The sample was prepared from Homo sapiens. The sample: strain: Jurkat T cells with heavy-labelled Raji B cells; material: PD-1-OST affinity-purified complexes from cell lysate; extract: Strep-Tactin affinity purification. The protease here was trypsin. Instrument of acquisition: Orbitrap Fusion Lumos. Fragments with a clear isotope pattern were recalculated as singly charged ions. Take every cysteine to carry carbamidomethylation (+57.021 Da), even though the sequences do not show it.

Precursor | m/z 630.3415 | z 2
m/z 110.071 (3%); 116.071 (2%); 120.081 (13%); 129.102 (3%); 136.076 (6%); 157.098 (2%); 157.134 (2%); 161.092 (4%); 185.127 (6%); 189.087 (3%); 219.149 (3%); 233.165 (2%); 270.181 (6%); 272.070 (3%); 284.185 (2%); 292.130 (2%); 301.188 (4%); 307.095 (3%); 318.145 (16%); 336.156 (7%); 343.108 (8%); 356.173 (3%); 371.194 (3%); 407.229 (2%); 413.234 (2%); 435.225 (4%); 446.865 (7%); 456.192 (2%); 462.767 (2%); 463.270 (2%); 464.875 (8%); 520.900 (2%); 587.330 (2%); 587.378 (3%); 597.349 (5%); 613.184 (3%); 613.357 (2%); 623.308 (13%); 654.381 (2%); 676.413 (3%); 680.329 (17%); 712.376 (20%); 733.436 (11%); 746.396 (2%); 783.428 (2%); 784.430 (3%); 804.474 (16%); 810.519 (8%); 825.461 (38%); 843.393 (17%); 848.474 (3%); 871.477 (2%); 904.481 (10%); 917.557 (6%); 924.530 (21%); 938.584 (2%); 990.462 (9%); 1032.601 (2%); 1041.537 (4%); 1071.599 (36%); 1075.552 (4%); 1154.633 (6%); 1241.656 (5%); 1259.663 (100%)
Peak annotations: y1+ 185.127, y4+ 597.349, y5+ 712.376, y6+ 825.461, y6++ 413.234, y7+ 924.530, y7++ 462.767, y8+ 1071.599, b2+ 189.087, b3+ 336.156, b4+ 435.225, b9+ 1075.552, y9-H2O+ 1154.633, b3-H2O+ 318.145, a2+ 161.092, a4+ 407.229, imm. F 120.081
Putative IDs:
1) STFVLDEFK[+8.0142]R[+10.0083] - 99%
Mods: a heavy SILAC label on K9 and a heavy SILAC label on R10
Formula: C45[13C]12H88N8[15N]6O17
Monoisotopic mass: 1258.6677 Da
Error: +0.6 ppm
Explained intensity: 37%
Backbone bonds with an ion: 6 of 9
Source protein: Elongation factor 1-gamma (EEF1G, P26641)
Residues: 286-295
Organism: Homo sapiens
Stretches of unproven order: S1-T2, E7-K9